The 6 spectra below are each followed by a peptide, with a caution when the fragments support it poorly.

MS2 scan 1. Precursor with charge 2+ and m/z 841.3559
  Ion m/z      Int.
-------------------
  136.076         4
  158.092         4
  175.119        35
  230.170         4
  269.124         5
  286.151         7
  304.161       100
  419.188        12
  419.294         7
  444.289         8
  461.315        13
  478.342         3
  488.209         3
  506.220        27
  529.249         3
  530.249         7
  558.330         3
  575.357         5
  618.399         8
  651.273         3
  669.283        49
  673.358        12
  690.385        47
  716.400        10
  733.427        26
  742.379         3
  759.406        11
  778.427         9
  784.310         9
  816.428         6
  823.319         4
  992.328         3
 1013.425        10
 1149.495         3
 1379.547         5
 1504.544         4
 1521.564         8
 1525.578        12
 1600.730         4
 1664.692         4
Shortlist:
1. [+304.2071]-RNDC[+47.9847]GDYSDER, low, 40%
Matched peaks:
| m/z | ion |
|---|---|
| 136.076 | imm(Y) |
| 158.092 | y1-NH3 |
| 175.119 | y1 |
| 286.151 | y2-H2O |
| 304.161 | y2 |
| 419.188 | y3 |
| 461.315 | b1 |
| 488.209 | y4-H2O |
| 506.220 | y4 |
| 558.330 | b2-NH3 |
| 575.357 | b2 |
| 651.273 | y5-H2O |
| 669.283 | y5 |
| 673.358 | b3-NH3 |
| 690.385 | b3 |
| 784.310 | y6 |
| 823.319 | y7-H2O |
| 992.328 | y8 |
| 1013.425 | b6 |

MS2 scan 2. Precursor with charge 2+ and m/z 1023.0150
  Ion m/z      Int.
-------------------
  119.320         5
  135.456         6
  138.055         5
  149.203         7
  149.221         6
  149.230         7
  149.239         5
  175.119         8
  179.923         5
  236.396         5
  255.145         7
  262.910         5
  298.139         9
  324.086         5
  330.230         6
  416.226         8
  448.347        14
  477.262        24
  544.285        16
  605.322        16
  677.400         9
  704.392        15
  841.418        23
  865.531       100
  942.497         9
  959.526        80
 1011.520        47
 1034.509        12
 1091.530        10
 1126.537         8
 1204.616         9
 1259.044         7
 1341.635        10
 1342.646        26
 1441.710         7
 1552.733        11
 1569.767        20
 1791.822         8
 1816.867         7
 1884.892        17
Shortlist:
1. [TMTpro]-GDQVSQN[Deamidated]GLPAEQGSPR, very high, 99%
Matched peaks:
| m/z | ion |
|---|---|
| 175.119 | y1 |
| 255.145 | y2-NH3 |
| 298.139 | PAE internal |
| 416.226 | y4 |
| 477.262 | b2 |
| 544.285 | y5 |
| 605.322 | b3 |
| 704.392 | b4 |
| 841.418 | y8 |
| 1011.520 | y10 |
| 1034.509 | b7 |
| 1091.530 | b8 |
| 1204.616 | b9 |
| 1341.635 | y13 |

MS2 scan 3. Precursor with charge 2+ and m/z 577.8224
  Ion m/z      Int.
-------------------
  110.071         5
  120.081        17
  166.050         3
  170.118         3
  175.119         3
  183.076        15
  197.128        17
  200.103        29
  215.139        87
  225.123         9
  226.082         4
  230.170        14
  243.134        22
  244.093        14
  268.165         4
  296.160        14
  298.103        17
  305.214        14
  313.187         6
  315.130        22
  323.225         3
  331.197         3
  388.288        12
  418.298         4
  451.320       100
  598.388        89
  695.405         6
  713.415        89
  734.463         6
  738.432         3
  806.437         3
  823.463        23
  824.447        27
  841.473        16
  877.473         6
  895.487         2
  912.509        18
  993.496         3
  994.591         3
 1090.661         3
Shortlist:
1. EIAQDFK[TMTpro], very high, 99%
Matched peaks:
| m/z | ion |
|---|---|
| 120.081 | imm(F) |
| 200.103 | AQ internal |
| 215.139 | a2 |
| 225.123 | b2-H2O |
| 243.134 | b2 |
| 244.093 | QD internal |
| 296.160 | b3-H2O |
| 305.214 | intact tag |
| 313.187 | IAQ internal |
| 315.130 | AQD internal |
| 451.320 | y1 |
| 598.388 | y2 |
| 695.405 | y3-H2O |
| 713.415 | y3 |
| 823.463 | y4-H2O |
| 824.447 | y4-NH3 |
| 841.473 | y4 |
| 895.487 | y5-NH3 |
| 912.509 | y5 |

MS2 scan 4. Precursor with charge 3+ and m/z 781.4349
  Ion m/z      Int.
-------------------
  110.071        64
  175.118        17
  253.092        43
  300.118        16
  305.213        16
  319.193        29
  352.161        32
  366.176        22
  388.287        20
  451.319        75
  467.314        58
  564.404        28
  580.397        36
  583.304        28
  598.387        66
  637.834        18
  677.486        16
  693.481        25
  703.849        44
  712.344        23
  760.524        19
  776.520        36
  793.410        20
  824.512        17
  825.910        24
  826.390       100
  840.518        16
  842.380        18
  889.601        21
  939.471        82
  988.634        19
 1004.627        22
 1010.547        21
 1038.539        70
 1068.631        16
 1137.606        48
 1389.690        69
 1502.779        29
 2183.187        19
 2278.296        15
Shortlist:
1. [TMTpro]-YDENLVVHDIM[Dioxidation]LLK[TMTpro], high, 90%
Matched peaks:
| m/z | ion |
|---|---|
| 110.071 | imm(H) |
| 253.092 | HD internal |
| 305.213 | intact tag |
| 352.161 | VHD internal |
| 366.176 | HDI internal |
| 451.319 | y1 |
| 564.404 | y2 |
| 583.304 | b2 |
| 637.834 | b8^2 |
| 677.486 | y3 |
| 712.344 | b3 |
| 826.390 | b4 |
| 840.518 | y4 |
| 939.471 | b5 |
| 1010.547 | a6 |
| 1038.539 | b6 |
| 1068.631 | y6 |
| 1137.606 | b7 |
| 1389.690 | b9 |
| 1502.779 | b10 |

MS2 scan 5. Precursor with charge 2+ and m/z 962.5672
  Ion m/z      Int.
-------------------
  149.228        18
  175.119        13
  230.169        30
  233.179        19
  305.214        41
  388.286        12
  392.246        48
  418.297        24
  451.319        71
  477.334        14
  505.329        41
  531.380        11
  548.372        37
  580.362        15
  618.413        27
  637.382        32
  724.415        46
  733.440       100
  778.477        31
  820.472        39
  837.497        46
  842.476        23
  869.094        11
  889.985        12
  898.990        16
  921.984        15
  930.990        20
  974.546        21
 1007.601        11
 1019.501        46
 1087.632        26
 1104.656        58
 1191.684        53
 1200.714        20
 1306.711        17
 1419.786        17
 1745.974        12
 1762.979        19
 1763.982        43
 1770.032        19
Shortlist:
1. [TMTpro]-SIIDSPGILSGEK[TMTpro], very high, 99%
Matched peaks:
| m/z | ion |
|---|---|
| 305.214 | intact tag |
| 392.246 | b1 |
| 451.319 | y1 |
| 477.334 | a2 |
| 505.329 | b2 |
| 580.362 | y2 |
| 618.413 | b3 |
| 637.382 | y3 |
| 724.415 | y4 |
| 733.440 | b4 |
| 820.472 | b5 |
| 837.497 | y5 |
| 974.546 | b7 |
| 1007.601 | y7 |
| 1087.632 | b8 |
| 1104.656 | y8 |
| 1191.684 | y9 |
| 1200.714 | b9 |
| 1306.711 | y10 |
| 1419.786 | y11 |

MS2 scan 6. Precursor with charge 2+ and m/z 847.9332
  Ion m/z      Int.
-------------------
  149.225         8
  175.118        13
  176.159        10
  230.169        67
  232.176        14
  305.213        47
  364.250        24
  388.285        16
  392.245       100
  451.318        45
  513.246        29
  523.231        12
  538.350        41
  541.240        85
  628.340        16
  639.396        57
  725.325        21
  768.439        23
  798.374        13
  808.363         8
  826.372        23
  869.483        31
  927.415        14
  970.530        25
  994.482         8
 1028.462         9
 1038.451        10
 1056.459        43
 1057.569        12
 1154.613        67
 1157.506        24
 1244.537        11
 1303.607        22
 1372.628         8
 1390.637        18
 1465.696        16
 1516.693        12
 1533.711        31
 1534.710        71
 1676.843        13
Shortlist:
1. [+304.2071]-SC[+45.9877]PSTTETSK[+304.2071], high, 90%
Matched peaks:
| m/z | ion |
|---|---|
| 305.213 | intact tag |
| 364.250 | a1 |
| 392.245 | b1 |
| 451.318 | y1 |
| 513.246 | a2 |
| 523.231 | b2-H2O |
| 538.350 | y2 |
| 541.240 | b2 |
| 639.396 | y3 |
| 725.325 | b4 |
| 768.439 | y4 |
| 798.374 | a5 |
| 808.363 | b5-H2O |
| 826.372 | b5 |
| 869.483 | y5 |
| 927.415 | b6 |
| 970.530 | y6 |
| 1028.462 | a7 |
| 1038.451 | b7-H2O |
| 1056.459 | b7 |
| 1057.569 | y7 |
| 1154.613 | y8 |
| 1157.506 | b8 |
| 1244.537 | b9 |
| 1303.607 | y9 |

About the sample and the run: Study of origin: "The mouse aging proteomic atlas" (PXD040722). Source species: Mus musculus. Proteomic atlas of aging across eight mouse tissues (aorta, brain, heart, kidney, liver, lung, gastrocnemius muscle, abdominal skin) from male mice aged 6, 15, 24 and 30 months, with 4 biological replicates per age. Whole-tissue lysates and, for five tissues, a low-soluble protein-enriched fraction were analysed with TMT16plex labelling, so each multiplexed run combines all ages. Digest: trypsin. Which instrument? Orbitrap Fusion Lumos.